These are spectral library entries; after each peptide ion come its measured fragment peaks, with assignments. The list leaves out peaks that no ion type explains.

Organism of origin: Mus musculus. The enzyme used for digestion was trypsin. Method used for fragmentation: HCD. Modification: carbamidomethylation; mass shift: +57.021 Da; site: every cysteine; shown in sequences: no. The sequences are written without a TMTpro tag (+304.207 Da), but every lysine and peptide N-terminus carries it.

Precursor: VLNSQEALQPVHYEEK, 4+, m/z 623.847
157.134 7 "internal AL-28"
173.092 3 "internal EA-28"
184.072 8 "internal NS-18"
185.129 4 "internal AL"
198.087 6 "internal SQ-18"
201.087 6 "internal EA"
202.082 8 "internal NS"
216.098 18 "internal SQ"
228.135 8 "internal LN"
237.135 3 "internal VH"
242.150 12 "internal LQ"
258.109 10 "internal QE"
273.135 4 "internal HY-28"
297.156 4 "internal LNS-18"
301.130 7 "internal HY"
305.215 8 "cleaved tag"
313.187 5 "internal ALQ"
315.166 5 "internal LNS"
334.188 11 "internal PVH"
345.141 6 "internal SQE"
376.288 12 "a1"
404.283 92 "b1"
451.321 20 "y1"
497.251 4 "internal PVHY"
505.268 43 "y5^2+"
517.367 77 "b2"
554.802 4 "y6^2+"
580.364 21 "y2"
594.325 6 "y7-18^2+"
603.328 100 "y7^2+"
603.413 5 "a3"
626.294 4 "internal PVHYE"
631.410 90 "b3"
658.353 29 "y8-18^2+"
658.846 60 "y8-17^2+"
667.358 7 "y8^2+"
690.448 4 "a4"
691.396 3 "y3-18"
700.432 12 "b4-18"
709.406 35 "y3"
718.443 31 "b4"
723.900 31 "y9^2+"
755.337 4 "internal PVHYEE"
759.419 56 "y10^2+"
814.935 14 "y11-18^2+"
823.940 43 "y11^2+"
828.491 3 "b5-18"
829.476 6 "b5-17"
846.502 16 "b5"
872.469 53 "y4"
879.457 10 "y12-17^2+"
887.970 3 "y12^2+"
975.545 9 "b6"
1009.528 28 "y5"
1029.556 4 "b7-17"
1046.586 12 "b7"
1108.599 5 "y6"
1205.650 29 "y7"
ID confidence: 0.99

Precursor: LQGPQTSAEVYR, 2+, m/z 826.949
136.076 11 "Y immonium"
158.093 7 "y1-17"
175.119 47 "y1"
226.119 7 "internal PQ"
283.140 5 "internal QGP"
288.119 3 "internal SAE"
305.215 25 "cleaved tag"
309.156 4 "internal PQT-18"
321.156 15 "y2-17"
327.167 3 "internal PQT"
338.183 10 "y2"
389.167 3 "internal TSAE"
390.304 32 "a1"
418.299 84 "b1"
420.224 5 "y3-17"
437.251 29 "y3"
518.363 6 "a2"
546.358 57 "b2"
566.294 6 "y4"
603.380 31 "b3"
609.299 4 "y11-18^2+"
637.331 9 "y5"
724.364 16 "y6"
817.946 29 "prec-18^2+"
818.438 36 "prec-17^2+"
929.539 11 "b6"
953.472 4 "y8"
998.560 3 "b7-18"
1016.572 8 "b7"
1033.492 3 "y9-17"
1050.522 46 "y9"
1087.607 8 "b8"
1089.535 4 "y10-18"
1090.517 5 "y10-17"
1107.544 100 "y10"
1188.662 3 "a9"
1216.651 34 "b9"
1217.582 10 "y11-18"
1218.579 32 "y11-17"
1235.604 99 "y11"
1315.721 19 "b10"
ID confidence: 0.99

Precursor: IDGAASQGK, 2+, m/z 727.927
305.215 22 "cleaved tag"
390.305 18 "a1"
418.299 46 "b1"
451.321 16 "y1"
508.343 42 "y2"
533.327 80 "b2"
590.349 12 "b3"
619.375 6 "y3-17"
633.391 10 "a4"
636.401 18 "y3"
661.386 36 "b4"
704.429 4 "a5"
705.424 2 "y4-18"
718.924 29 "prec-18^2+"
723.434 45 "y4"
732.423 40 "b5"
791.462 3 "a6"
794.471 36 "y5"
801.444 6 "b6-18"
819.455 19 "b6"
865.509 10 "y6"
904.520 2 "y7-18"
905.502 2 "y7-17"
919.522 4 "a7"
922.530 100 "y7"
929.504 11 "b7-18"
947.514 27 "b7"
1004.535 14 "b8"
1019.550 3 "y8-18"
1020.529 3 "y8-17"
1037.557 66 "y8"
ID confidence: 0.99

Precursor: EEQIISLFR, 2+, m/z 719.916
120.081 44 "F immonium"
158.093 20 "y1-17"
175.119 100 "y1"
305.161 39 "y2-17"
305.215 14 "cleaved tag"
322.188 15 "y2"
406.263 13 "a1"
418.245 8 "y3-17"
434.258 43 "b1"
435.273 9 "y3"
505.277 10 "y4-17"
522.305 28 "y4"
535.306 6 "a2"
563.299 33 "b2"
635.387 20 "y5"
663.365 6 "a3"
691.358 86 "b3"
710.910 44 "prec-18^2+"
748.473 15 "y6"
776.451 15 "a4"
804.444 89 "b4"
859.506 5 "y7-17"
876.531 62 "y7"
917.528 51 "b5"
986.548 38 "b6-18"
987.564 9 "y8-18"
1004.560 40 "b6"
1005.574 83 "y8"
1099.633 29 "b7-18"
1117.645 18 "b7"
ID confidence: 0.99

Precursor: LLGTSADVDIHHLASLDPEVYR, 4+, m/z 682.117
136.076 10 "Y immonium"
141.066 5 "internal GT-18"
159.076 6 "internal GT"
175.119 11 "y1"
199.108 4 "internal PE-28"
201.124 3 "internal SL"
227.103 8 "internal PE"
251.150 6 "internal IH"
274.103 7 "internal SAD"
275.125 5 "internal HH"
305.214 6 "cleaved tag"
332.177 17 "y5^2+"
366.177 4 "internal DIH"
390.304 6 "a1"
418.299 37 "b1"
437.251 10 "y3"
531.383 27 "b2"
566.292 5 "y4"
588.404 31 "b3"
650.337 4 "y11^2+"
661.459 4 "a4"
663.346 100 "y5"
671.441 9 "b4-18"
689.452 19 "b4"
713.896 3 "b11^2+"
718.867 8 "y12^2+"
776.483 9 "b5"
778.373 13 "y6"
782.429 5 "b12^2+"
832.922 9 "y14^2+"
882.455 7 "y15^2+"
891.459 5 "y7"
908.995 3 "b15-18^2+"
939.971 18 "y16^2+"
962.548 13 "b7"
975.490 9 "y17^2+"
978.490 12 "y8"
1019.005 8 "y18^2+"
1019.507 12 "y18^2+ isotope"
1032.056 4 "b17^2+"
1049.527 22 "y9"
1162.610 16 "y10"
1176.642 3 "b9"
1299.671 14 "y11"
ID confidence: 0.99